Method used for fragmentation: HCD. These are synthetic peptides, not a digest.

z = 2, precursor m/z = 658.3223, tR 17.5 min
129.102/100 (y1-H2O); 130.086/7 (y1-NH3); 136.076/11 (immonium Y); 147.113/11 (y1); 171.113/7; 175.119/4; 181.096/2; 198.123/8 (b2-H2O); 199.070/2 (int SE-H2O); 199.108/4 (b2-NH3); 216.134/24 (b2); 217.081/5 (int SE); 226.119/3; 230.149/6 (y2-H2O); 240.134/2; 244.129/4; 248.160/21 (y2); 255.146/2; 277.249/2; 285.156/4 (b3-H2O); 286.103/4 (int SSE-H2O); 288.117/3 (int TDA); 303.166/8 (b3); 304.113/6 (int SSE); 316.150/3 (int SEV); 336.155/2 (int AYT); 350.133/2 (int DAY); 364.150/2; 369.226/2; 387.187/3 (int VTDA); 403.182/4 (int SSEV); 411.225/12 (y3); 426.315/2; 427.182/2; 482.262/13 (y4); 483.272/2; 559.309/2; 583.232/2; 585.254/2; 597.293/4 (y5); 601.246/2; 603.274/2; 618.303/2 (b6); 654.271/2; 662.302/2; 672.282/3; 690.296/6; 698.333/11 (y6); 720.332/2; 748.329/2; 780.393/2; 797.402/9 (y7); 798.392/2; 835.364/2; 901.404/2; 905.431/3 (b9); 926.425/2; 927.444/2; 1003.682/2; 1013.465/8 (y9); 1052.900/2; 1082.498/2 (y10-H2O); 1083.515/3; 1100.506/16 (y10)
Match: SKSSEVTDAYTK (firm)
Molecular formula: C55H90N14O23; Backbone bonds with an ion: 9 of 11; Observed mass: 1314.630 Da; Order not shown by the fragments: S1-K2, S4-E5